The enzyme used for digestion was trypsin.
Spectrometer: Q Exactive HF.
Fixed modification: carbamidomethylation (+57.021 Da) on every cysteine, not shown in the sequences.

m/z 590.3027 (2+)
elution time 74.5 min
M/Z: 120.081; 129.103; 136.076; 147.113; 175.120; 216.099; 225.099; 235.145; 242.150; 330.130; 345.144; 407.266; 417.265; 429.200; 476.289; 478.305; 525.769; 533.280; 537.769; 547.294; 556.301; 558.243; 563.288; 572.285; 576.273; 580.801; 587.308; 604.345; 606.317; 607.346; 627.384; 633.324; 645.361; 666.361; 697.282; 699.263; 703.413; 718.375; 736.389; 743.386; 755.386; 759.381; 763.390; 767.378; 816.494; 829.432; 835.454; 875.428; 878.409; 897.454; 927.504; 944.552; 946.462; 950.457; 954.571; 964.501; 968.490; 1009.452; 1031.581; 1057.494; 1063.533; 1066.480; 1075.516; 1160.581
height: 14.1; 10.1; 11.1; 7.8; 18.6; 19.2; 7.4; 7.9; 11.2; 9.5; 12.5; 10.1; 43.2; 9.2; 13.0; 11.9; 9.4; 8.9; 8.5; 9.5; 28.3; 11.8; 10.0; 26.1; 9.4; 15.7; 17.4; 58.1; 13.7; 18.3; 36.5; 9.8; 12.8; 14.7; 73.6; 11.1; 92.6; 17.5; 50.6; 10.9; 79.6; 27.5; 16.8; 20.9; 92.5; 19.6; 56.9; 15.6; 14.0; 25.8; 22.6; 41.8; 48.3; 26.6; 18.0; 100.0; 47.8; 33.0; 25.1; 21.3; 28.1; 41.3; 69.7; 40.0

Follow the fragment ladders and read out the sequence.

Precursor (2+) at m/z 590.3027: neutral mass 1178.591 Da.

We read the y series from the C-terminus, starting from water plus a proton (19.018):
y1 147.113: +128.095 = K
y3 407.266: +260.153 = a gap that could be F + L/I
y4 478.305: +71.039 = A
y5 607.346: +129.041 = E
y6 736.389: +129.043 = E
y7 835.454: +99.065 = V
y8 964.501: +129.047 = E
Going from the last y ion to the whole peptide (MH+): 215.10 = a gap that could be N + T, or Q + S

With a proton (1.007) as the starting point, the b ladder from the N-terminus reads:
b2 216.099: +215.092 = a gap that could be N + T, or Q + S
b3 345.144: +129.045 = E

Reading, N- to C-terminus: (215.092 Da)EVEEA(260.153 Da)K (unresolved stretches are given as masses).

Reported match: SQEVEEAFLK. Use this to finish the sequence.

215.092 = SQ (calculated 215.091)
260.153 = FL (calculated 260.152)
Calculated mass 1178.582 Da; observed 1178.591 Da.

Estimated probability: 0.99
Annotated peaks: 964.501 -> y8 | 835.454 -> y7 | 736.389 -> y6 | 216.099 -> b2 | 607.346 -> y5 | 718.375 -> y6-H2O | 120.081 -> Imm-F | 345.144 -> b3 | 478.305 -> y4 | 407.266 -> y3 | 129.103 -> y1-H2O | 330.130 -> int EEA | 429.200 -> int VEEA | 147.113 -> y1